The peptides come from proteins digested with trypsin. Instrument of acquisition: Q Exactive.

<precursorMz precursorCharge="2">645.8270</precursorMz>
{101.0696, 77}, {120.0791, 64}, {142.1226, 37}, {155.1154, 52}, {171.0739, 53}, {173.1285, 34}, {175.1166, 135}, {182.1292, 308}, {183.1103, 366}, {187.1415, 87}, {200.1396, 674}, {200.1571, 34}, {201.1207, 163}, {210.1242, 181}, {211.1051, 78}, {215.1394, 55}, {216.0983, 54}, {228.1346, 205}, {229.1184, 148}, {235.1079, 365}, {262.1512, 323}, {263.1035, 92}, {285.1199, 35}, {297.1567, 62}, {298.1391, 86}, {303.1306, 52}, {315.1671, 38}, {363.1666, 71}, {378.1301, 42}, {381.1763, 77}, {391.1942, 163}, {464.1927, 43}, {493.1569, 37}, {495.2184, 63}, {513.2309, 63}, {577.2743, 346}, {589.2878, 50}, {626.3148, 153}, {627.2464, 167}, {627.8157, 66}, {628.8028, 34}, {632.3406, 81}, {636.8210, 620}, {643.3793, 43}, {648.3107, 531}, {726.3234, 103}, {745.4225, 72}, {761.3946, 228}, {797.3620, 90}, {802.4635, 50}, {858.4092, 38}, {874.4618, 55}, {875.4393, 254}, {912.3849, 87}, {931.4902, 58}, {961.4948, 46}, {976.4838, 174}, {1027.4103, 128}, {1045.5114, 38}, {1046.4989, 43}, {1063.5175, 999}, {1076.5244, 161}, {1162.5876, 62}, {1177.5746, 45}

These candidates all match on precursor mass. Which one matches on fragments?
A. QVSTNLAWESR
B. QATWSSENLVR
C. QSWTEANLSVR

Select A (QVSTNLAWESR). b and y ions that find a matching peak: 12 for A, 2 for B and 3 for C.

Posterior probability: 99%
Labelled peaks: 101.0696 (a1), 175.1166 (y1), 200.1396 (a2), 210.1242 (b2-H2O), 211.1051 (b2-NH3), 216.0983 (int TN), 228.1346 (b2), 262.1512 (y2), 285.1199 (int STN-H2O), 297.1567 (b3-H2O), 298.1391 (b3-NH3), 303.1306 (int STN), 315.1671 (b3), 391.1942 (y3), 513.2309 (b5-NH3), 577.2743 (y4), 626.3148 (b6-NH3), 636.8210 (precursor-H2O(2+)), 648.3107 (y5), 761.3946 (y6), 858.4092 (y7-NH3), 875.4393 (y7), 976.4838 (y8), 1045.5114 (y9-H2O), 1046.4989 (y9-NH3), 1063.5175 (y9), 1162.5876 (y10)